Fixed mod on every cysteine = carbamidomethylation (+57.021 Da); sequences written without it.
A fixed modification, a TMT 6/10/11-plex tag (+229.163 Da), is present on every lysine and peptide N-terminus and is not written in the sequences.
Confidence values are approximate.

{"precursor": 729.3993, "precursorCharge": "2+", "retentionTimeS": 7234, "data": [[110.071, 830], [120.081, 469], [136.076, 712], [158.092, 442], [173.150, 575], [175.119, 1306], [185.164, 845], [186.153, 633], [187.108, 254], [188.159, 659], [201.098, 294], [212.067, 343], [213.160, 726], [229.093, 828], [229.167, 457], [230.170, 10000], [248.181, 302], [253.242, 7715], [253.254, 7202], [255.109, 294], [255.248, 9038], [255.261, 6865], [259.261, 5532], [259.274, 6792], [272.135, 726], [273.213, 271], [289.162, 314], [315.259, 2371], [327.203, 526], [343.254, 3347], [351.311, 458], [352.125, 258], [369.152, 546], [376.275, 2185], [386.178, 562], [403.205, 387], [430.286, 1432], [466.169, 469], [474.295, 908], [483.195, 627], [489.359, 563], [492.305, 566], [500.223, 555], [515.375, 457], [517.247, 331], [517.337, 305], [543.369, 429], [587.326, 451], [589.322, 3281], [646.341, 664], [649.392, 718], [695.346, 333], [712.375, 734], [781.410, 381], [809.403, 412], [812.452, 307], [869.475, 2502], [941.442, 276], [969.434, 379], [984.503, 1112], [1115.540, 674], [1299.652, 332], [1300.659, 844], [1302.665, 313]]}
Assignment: LMN[+0.9840]GYCIK, probability 0.99
PTMs: deamidation on N3 | Formula: C59[13C]8H110N12[15N]2O17S2 | Precursor mass error: +1.1 ppm | Cleavages seen: 7 of 7 | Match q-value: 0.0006 | Source protein: Small subunit ribosomal protein S22 (MGAL_10B065374, A0A8B6G750) | Position in protein: 320-327 | Organism: Mytilus galloprovincialis
Explained peaks: 376.275 -> y1, 489.359 -> y2, 649.392 -> y3, 812.452 -> y4, 869.475 -> y5, 984.503 -> y6, 1115.540 -> y7, 343.254 -> b1, 474.295 -> b2, 589.322 -> b3, 646.341 -> b4, 809.403 -> b5, 969.434 -> b6, 315.259 -> a1, 781.410 -> a5, 941.442 -> a6, 136.076 -> Y immonium, 230.170 -> intact tag

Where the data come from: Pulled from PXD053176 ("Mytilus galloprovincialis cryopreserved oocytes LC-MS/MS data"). Derived from Mytilus galloprovincialis. Sample details: material: oocytes; multiplexed conditions: seawater control, DMSO 1.5 M, ethylene glycol 1.5 M, each cryoprotectant with flash freezing or monitored slow freezing; fraction: 5. The digestion used trypsin. The mass spectrometer was LTQ Orbitrap Elite.